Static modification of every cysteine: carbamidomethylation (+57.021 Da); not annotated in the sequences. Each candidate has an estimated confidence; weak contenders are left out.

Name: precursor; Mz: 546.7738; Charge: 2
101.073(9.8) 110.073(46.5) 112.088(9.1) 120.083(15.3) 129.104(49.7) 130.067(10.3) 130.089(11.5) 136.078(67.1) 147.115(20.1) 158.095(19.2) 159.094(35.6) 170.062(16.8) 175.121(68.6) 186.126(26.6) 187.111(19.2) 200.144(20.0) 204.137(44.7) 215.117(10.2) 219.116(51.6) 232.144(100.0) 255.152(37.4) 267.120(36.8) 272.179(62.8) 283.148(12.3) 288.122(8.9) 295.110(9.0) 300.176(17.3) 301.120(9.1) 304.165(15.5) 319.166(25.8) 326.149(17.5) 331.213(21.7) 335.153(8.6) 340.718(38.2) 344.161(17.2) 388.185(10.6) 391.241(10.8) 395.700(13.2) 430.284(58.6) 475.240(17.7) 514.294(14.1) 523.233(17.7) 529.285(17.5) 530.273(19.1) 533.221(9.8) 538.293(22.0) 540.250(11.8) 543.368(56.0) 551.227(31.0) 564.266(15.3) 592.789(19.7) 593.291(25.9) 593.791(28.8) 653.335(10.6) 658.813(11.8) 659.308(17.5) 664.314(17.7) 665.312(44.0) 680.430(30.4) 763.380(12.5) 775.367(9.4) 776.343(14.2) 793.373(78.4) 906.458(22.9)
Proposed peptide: WLQTTQCR
Probability correct: 99%
Molecular formula: C46H73N15O14S
Precursor mass error: +13.6 ppm
Intensity explained: 27%
Bond coverage: 6 of 7
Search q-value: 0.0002
Protein match: ATP-dependent DNA helicase RecQ (BTBSAS_110092, A0A1D2LUS6)
Peak labels: [(101.073, "imm(Q)"), (112.088, "imm(R-NH3)"), (158.095, "y1-NH3"), (159.094, "imm(W)"), (175.121, "y1"), (272.179, "a2"), (300.176, "b2"), (335.153, "y2"), (388.185, "y6-H2O 2+"), (529.285, "b4"), (564.266, "y4"), (665.312, "y5"), (775.367, "y6-H2O"), (776.343, "y6-NH3"), (793.373, "y6"), (906.458, "y7")]

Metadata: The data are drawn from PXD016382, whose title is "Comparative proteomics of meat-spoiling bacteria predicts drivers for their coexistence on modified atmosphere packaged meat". Conditions of this sample: material: bacterial cells; medium: meat simulation medium; time: exponential growth phase. Digest: trypsin. Instrument and fragmentation method: Q Exactive HF-X, HCD.